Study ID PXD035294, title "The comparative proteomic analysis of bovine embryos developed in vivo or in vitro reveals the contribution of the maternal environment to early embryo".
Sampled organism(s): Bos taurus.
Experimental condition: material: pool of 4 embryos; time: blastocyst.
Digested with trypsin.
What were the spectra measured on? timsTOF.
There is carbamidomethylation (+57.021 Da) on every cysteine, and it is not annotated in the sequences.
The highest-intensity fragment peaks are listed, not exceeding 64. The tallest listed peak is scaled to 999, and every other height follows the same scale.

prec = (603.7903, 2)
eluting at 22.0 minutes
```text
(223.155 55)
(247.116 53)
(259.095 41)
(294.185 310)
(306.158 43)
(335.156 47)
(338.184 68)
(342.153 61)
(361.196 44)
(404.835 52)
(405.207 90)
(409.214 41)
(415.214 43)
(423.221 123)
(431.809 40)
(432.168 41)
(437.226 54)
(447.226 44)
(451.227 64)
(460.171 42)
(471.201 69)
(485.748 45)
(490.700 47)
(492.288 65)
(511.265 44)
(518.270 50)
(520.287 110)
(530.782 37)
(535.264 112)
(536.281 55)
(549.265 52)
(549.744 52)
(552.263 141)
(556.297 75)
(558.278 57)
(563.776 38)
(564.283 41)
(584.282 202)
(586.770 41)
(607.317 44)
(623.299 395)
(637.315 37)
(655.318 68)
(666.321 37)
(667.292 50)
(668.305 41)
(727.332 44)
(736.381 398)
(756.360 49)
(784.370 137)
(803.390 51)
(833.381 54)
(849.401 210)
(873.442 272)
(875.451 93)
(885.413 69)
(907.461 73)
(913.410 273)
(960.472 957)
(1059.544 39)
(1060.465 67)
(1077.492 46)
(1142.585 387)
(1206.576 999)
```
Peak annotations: 294.185 [y2+], 423.221 [y3+], 552.263 [y4+], 623.299 [y5+], 736.381 [y6+], 873.442 [y7+], 437.226 [y7++], 960.472 [y8+], 1059.544 [y9+], 471.201 [b4+], 584.282 [b5+], 655.318 [b6+], 784.370 [b7+], 913.410 [b8+], 1060.465 [b9+], 405.207 [y3-H2O+], 520.287 [b5-CH4SO+], 637.315 [b6-H2O+], 849.401 [b8-CH4SO+], 885.413 [a8+], 1206.576 [parent+], 409.214 [SHLA internal], 451.227 [HLAE internal]
Peptide call: M(ox)VSHLAEEFK 99%
Modifications: oxidation on M1 | Elemental formula: C53H83N13O17S | Theoretical neutral mass: 1205.5751 Da | Intensity explained: 68% | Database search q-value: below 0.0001 | Organism: Bos taurus | Observed mass: 1205.566 Da